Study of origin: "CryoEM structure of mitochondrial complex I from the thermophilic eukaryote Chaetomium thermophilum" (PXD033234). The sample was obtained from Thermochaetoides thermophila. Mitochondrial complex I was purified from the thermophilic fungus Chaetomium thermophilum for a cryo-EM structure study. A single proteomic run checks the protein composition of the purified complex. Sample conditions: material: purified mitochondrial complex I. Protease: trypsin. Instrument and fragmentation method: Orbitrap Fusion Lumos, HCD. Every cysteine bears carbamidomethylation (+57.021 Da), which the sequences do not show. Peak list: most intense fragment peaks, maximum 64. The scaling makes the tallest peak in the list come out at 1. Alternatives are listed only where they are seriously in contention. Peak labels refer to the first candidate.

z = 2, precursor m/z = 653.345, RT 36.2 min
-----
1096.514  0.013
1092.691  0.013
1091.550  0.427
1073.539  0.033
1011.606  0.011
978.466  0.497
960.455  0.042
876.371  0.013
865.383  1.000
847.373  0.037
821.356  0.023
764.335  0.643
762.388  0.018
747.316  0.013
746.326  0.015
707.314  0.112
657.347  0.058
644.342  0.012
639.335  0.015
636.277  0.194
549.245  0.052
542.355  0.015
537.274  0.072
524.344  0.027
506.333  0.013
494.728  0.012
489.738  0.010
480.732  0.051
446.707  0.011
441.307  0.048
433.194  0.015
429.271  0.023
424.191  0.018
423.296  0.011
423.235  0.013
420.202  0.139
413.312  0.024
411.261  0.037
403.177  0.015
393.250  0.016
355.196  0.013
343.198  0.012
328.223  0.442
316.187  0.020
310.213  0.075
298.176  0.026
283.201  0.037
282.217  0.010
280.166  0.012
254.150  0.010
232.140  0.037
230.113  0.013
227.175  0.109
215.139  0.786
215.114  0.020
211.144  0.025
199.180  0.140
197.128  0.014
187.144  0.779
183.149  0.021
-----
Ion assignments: 232.140: y2; 420.202: y4; 549.245: y5; 636.277: y6; 707.314: y7; 764.335: y8; 865.383: y9; 433.194: y9 2+; 978.466: y10; 489.738: y10 2+; 1091.550: y11; 215.139: b2; 328.223: b3; 441.307: b4; 542.355: b5; 215.114: y2-NH3; 403.177: y4-NH3; 746.326: y8-H2O; 747.316: y8-NH3; 847.373: y9-H2O; 424.191: y9-H2O 2+; 960.455: y10-H2O; 480.732: y10-H2O 2+; 1073.539: y11-H2O; 537.274: y11-H2O 2+; 197.128: b2-H2O; 310.213: b3-H2O; 423.296: b4-H2O; 524.344: b5-H2O; 187.144: a2; 413.312: a4; 644.342: p-H2O 2+; 199.180: IL-CO internal; 227.175: IL internal; 230.113: TGA internal; 343.198: LTGA internal
Rank 1: TILLTGASEGMGR (confidence 99%)
Mods: none
Formula: C54H96N16O19S
Theoretical neutral mass: 1304.6758 Da
Backbone bonds with an ion: 9 of 12
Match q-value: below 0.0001
From protein: 3-dehydrosphinganine reductase (CTHT_0022810, G0S4H2)
Taxon: Chaetomium thermophilum
Measured neutral mass: 1304.675 Da
Order not shown by the fragments: T1-I2, G10-M11, G12-R13